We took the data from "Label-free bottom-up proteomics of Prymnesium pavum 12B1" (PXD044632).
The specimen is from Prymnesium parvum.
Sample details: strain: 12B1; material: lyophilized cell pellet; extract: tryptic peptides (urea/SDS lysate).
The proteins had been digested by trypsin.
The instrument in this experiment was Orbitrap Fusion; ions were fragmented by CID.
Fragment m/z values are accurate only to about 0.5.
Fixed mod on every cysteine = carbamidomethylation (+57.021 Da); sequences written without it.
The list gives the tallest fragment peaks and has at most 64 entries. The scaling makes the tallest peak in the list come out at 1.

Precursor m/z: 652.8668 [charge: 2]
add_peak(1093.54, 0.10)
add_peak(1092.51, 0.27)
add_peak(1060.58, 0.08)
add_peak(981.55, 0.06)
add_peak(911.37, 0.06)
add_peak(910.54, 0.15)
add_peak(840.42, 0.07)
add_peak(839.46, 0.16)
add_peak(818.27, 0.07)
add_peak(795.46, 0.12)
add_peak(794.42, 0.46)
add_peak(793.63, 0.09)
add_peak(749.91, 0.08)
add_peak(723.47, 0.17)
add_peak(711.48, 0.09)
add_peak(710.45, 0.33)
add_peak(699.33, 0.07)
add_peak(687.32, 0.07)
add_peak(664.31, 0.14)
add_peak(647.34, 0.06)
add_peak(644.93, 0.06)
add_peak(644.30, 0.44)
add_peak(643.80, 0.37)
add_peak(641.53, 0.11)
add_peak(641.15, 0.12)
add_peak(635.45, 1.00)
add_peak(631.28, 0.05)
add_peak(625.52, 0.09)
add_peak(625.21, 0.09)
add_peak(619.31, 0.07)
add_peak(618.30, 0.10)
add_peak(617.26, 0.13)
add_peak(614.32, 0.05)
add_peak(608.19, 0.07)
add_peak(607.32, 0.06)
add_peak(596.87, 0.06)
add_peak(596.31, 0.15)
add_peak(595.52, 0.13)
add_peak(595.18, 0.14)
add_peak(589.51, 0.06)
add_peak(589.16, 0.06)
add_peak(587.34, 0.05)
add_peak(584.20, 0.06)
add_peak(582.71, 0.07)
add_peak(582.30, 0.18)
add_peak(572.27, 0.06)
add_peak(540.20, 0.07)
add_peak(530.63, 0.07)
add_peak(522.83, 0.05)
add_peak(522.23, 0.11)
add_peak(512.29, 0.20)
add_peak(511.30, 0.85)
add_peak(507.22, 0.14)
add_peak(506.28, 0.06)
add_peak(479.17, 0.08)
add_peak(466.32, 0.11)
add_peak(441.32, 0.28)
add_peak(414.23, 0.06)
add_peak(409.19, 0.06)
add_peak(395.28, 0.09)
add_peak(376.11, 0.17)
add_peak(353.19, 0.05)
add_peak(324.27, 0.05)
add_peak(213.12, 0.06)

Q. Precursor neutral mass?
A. The m/z less the proton mass (1.00728), all multiplied by 2, is 1303.719 Da.

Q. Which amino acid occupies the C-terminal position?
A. Arginine [R].

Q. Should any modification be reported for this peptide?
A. No, none to report.

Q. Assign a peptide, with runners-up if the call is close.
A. LPLAAEGAAPPAAR, secure

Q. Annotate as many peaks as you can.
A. y4 (414.23), y5 (511.30), y6 (582.30), y8 (710.45), y9 (839.46), y10 (910.54), y11 (981.55), y13^2 (596.31), b3 (324.27), b4 (395.28), b5 (466.32), b8 (723.47), b9 (794.42), p-18^2 (644.30), y5 M+1 (512.29), y8 M+1 (711.48), b9 M+1 (795.46), y9 M+1 (840.42), y10 M+1 (911.37)

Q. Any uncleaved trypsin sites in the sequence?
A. No missed sites.